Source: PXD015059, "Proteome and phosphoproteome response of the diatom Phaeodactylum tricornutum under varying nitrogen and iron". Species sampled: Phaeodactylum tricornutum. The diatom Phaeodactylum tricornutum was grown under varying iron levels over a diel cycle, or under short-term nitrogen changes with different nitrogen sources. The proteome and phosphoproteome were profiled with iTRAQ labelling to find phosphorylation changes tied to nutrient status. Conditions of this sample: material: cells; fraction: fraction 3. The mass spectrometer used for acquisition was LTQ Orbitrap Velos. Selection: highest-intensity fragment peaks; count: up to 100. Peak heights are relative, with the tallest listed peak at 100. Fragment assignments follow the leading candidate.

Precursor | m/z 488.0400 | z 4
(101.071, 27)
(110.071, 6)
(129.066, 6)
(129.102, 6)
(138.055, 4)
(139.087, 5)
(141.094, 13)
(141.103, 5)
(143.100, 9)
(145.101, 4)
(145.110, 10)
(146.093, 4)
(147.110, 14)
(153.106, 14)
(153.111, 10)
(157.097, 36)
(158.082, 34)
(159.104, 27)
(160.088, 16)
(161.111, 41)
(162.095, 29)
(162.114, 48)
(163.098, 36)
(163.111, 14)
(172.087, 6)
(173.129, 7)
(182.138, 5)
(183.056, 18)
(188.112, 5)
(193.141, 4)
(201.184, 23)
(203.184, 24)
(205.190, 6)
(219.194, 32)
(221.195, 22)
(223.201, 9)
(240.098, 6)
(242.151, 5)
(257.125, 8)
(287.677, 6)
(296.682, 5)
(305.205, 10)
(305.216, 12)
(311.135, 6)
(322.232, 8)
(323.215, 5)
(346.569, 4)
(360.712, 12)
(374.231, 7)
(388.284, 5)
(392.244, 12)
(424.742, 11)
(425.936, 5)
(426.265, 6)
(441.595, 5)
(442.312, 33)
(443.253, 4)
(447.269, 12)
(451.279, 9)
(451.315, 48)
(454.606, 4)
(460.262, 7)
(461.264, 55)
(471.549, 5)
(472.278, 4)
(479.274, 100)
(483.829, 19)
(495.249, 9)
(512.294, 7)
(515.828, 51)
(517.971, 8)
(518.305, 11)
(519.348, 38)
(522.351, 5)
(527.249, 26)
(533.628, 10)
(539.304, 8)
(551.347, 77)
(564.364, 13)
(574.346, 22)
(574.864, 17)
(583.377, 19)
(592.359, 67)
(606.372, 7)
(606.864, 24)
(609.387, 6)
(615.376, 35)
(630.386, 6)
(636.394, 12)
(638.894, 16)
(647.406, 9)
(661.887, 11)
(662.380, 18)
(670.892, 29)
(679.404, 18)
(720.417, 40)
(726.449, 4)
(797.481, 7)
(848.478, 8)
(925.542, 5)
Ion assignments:
451.315,y1 +K(itraq8)
442.312,y2 2+ +K(itraq8)
515.828,y3 2+ +M(ox)
551.347,y4 2+ +A
615.376,y5 2+ +Q
679.404,y6 2+ +Q
392.244,b1 +(itraq8)-S
479.274,b2 +S
592.359,b3 +I
720.417,b4 +Q
848.478,b5 +Q
483.829,y3-CH4SO 2+
519.348,y4-CH4SO 2+
583.377,y5-CH4SO 2+
606.864,y5-NH3 2+
647.406,y6-CH4SO 2+
670.892,y6-NH3 2+
461.264,b2-H2O
574.346,b3-H2O
451.279,a2
564.364,a3
101.071,imm Q
305.216,whole tag
Best hit: (itraq8)-SSIQQAM(ox)K(itraq8)K(itraq8) 99%
PTMs: an iTRAQ 8-plex tag on the N-terminus, oxidation on M7, an iTRAQ 8-plex tag on K8 and an iTRAQ 8-plex tag on K9 | Molecular formula: C63[13C]21H149N22[15N]3O24S | Monoisotopic mass: 1948.1544 Da | Matched intensity: 46% | Bond coverage: 8 of 8 | Observed mass: 1948.131 Da | Stretches of unproven order: none